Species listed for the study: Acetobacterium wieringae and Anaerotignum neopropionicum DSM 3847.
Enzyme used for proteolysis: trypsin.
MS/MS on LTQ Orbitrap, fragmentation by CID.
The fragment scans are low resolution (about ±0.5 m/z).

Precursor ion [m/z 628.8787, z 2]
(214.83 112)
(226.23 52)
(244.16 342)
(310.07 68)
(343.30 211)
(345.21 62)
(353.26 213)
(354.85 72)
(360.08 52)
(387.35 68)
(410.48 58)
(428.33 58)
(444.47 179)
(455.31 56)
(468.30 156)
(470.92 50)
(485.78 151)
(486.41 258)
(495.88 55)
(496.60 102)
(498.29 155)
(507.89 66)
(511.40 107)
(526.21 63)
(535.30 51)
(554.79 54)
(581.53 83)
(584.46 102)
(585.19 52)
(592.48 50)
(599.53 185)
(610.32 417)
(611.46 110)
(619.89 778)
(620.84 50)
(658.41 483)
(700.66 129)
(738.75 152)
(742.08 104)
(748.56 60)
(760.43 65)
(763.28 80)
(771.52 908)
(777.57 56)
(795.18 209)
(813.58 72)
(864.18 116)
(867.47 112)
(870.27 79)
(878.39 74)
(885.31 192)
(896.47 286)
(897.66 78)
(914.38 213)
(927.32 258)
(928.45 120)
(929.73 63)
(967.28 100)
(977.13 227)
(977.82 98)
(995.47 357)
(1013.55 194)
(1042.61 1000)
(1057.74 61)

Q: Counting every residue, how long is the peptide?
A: 12 residues.

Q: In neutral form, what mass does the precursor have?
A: 1255.743 Da, which is the difference m/z − 1.00728 multiplied by 2.

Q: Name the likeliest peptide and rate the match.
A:
  LTDGVLTITVPK, probability 99%

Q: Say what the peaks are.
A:
| m/z | ion |
|---|---|
| 1042.61 | y10 |
| 771.52 | y7 |
| 619.89 | prec-H2O++ |
| 658.41 | y6 |
| 995.47 | b10-H2O |
| 244.16 | y2 |
| 896.47 | b9-H2O |
| 486.41 | b5 |
| 914.38 | b9 |
| 343.30 | y3 |
| 1013.55 | b10 |
| 599.53 | b6 |
| 444.47 | y4 |
| 468.30 | b5-H2O |
| 897.66 | b9-H2O isotope |
| 813.58 | b8 |
| 387.35 | b4 |
| 226.23 | y2-H2O |

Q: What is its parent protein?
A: Hsp20/alpha crystallin family protein (LNN31_06690, A0ABY6HIH9, Acetobacterium wieringae), residues 125 to 136; the same sequence is also encoded elsewhere (other genes: 2).

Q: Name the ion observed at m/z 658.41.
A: It is y6 at m/z 658.41: the last 6 residues (TITVPK), charge 1+.

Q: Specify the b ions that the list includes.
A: b4, b5, b6, b8, b9 and b10.